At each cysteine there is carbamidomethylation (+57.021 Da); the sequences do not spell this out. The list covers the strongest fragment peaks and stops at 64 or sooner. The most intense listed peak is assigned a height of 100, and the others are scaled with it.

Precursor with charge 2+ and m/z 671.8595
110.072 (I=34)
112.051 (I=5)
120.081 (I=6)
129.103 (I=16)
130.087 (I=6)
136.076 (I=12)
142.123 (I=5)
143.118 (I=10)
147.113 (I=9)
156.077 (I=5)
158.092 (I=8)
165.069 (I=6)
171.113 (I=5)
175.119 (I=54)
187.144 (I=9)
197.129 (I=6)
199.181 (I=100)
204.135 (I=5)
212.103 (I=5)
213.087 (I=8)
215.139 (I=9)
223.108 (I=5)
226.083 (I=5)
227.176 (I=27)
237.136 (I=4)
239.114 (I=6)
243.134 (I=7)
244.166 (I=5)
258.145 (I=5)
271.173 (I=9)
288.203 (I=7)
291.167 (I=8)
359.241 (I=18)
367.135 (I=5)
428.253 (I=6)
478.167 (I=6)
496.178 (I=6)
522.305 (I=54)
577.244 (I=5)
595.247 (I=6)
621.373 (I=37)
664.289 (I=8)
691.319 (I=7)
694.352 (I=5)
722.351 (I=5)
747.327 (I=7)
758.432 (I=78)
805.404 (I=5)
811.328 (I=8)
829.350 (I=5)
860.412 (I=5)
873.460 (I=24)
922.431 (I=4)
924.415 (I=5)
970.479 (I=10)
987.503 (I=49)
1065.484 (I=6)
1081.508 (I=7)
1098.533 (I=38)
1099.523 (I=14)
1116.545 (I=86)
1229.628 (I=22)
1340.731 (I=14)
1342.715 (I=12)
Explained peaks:
175.119  y1
288.203  y2
359.241  y3
522.305  y4
621.373  y5
758.432  y6
873.460  y7
987.503  y8
1116.545  y9
1229.628  y10
227.176  b2
722.351  b6
158.092  y1-17
271.173  y2-17
970.479  y8-17
1098.533  y9-18
1099.523  y9-17
199.181  a2
694.352  a6
1342.715  prec
215.139  int IE-28
237.136  int HV
243.134  int IE
367.135  int NDH
496.178  int ENDH
110.072  Imm-H
136.076  Imm-Y
Peptide call: LIENDHVYAIR
Chance of being right: 0.99
Other contenders: -
PTMs: none | Molecular formula: C60H95N17O18 | Theoretical neutral mass: 1341.7041 Da | Precursor error: +0.3 ppm | Matched intensity: 75% | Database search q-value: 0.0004 | Protein: SFRICE_012396 (SFRICE_012396, A0A2H1WYM1) | Residues: 364-374 | Taxon: Spodoptera frugiperda | Order not fixed by the main ion series: none

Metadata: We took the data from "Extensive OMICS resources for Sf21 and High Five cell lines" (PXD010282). Species listed for the study: Spodoptera frugiperda and Trichoplusia ni. Conditions of this sample: strain: Sf21; material: cells; extract: tryptic peptides, high pH reversed-phase prefractionated; method: MaxQuant Andromeda peak list, HCD FTMS. enzyme=trypsin. Fragment peaks have been charge-reduced to 1+ wherever their charge could be determined.